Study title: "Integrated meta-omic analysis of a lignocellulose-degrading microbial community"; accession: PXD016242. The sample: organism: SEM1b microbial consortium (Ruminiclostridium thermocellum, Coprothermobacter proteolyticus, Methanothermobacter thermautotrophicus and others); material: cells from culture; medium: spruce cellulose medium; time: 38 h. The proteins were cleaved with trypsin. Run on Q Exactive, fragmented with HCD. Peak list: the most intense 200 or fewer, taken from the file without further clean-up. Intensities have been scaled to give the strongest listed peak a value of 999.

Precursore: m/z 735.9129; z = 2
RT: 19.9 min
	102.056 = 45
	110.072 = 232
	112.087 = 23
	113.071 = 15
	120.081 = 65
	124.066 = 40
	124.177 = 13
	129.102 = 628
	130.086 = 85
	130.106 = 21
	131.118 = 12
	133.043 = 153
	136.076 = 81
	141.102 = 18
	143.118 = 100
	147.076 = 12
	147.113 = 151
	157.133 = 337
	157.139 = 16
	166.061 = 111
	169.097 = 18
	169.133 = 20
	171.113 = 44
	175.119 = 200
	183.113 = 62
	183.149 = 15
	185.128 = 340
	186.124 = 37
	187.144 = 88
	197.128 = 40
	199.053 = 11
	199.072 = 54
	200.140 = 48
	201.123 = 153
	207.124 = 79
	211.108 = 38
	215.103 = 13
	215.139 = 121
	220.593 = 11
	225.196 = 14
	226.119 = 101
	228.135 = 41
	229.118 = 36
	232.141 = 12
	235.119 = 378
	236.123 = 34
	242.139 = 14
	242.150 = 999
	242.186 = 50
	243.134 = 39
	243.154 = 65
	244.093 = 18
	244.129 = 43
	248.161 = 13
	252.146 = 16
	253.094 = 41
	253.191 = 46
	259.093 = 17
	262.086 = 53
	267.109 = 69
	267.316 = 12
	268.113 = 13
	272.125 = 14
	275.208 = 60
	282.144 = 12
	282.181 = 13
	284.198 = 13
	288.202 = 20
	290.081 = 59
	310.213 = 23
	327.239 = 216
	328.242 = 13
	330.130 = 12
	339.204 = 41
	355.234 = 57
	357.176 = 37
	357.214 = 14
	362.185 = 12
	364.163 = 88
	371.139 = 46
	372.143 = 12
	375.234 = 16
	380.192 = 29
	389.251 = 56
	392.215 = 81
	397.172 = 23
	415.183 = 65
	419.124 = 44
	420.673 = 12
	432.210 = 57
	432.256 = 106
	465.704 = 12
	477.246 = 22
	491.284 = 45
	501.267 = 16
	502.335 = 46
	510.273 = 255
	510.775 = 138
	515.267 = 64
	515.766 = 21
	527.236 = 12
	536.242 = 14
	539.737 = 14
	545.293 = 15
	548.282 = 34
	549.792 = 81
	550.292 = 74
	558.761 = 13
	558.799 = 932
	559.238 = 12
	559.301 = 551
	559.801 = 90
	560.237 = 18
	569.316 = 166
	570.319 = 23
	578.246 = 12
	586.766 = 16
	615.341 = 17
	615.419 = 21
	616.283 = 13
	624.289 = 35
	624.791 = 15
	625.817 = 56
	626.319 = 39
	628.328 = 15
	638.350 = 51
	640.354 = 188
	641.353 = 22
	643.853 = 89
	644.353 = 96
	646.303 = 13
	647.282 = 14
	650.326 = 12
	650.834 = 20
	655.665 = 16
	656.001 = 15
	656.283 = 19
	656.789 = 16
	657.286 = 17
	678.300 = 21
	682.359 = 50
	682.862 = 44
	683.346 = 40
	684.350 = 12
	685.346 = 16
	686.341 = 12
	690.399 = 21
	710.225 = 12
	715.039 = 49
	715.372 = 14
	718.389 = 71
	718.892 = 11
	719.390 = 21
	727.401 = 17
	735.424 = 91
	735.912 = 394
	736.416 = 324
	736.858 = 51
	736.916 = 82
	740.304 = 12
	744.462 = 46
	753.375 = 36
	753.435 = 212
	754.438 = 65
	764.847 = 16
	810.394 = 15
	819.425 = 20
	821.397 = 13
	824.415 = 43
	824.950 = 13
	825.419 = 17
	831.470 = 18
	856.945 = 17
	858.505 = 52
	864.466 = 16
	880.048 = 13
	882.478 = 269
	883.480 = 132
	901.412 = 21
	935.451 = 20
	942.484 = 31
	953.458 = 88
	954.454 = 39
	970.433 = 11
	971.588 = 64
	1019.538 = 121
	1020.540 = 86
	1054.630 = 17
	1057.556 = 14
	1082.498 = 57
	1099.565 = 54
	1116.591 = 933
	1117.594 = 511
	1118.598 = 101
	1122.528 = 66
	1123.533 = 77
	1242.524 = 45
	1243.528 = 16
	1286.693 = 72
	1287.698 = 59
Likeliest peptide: AIGLPHEIAHGSLR (99%)
Formula: C65H107N21O18
Precursor error: +0.6 ppm
Bonds covered: 12 of 13
Neutral mass: 1469.811 Da
Specificity: one end was not made by the enzyme
Order not shown by the fragments: A1-I2
Annotated peaks: y1 175.119; y2 288.202; y3 375.234; y4 432.256; y5 569.316; y6 640.354; y7 753.435; y8 882.478; y9 1019.538; y9 2+ 510.273; y10 1116.591; y10 2+ 558.799; y11 2+ 615.341; y12 1286.693; y12 2+ 643.853; b2 185.128; b3 242.150; b4 355.234; b7 718.389; b8 831.470; y8-H2O 864.466; y9-H2O 2+ 501.267; y10-NH3 1099.565; y10-H2O 2+ 549.792; a2 157.133; a4 327.239; p-NH3 2+ 727.401; p 2+ 735.912; internal-IG-CO 143.118; internal-IG 171.113; internal-SL-H2O 183.113; internal-SL 201.123; internal-PH-CO 207.124; internal-EI-CO 215.139; internal-PH 235.119; internal-EI 243.134; internal-HE 267.109; internal-IGL 284.198; internal-HEI-H2O 362.185; internal-PHE 364.163; internal-HEI 380.192; internal-LPHE 477.246; internal-PHEIA 548.282; internal-PHEIAH 685.346; E immonium 102.056; H immonium 110.072; R-NH3 immonium 112.087; internal-PH isotope 236.123; b3 isotope 243.154; internal-HE isotope 268.113; a4 isotope 328.242; y9 2+ isotope 510.775; y10-H2O 2+ isotope 550.292; y10 2+ isotope 559.301; y10 2+ 2nd isotope 559.801; y5 isotope 570.319; y6 isotope 641.353; y12 2+ isotope 644.353; b7 isotope 719.390; p 2+ isotope 736.416; p 2+ 2nd isotope 736.916; y7 isotope 754.438; y8 isotope 883.480; y9 isotope 1020.540; y10 isotope 1117.594; y10 2nd isotope 1118.598; y12 isotope 1287.698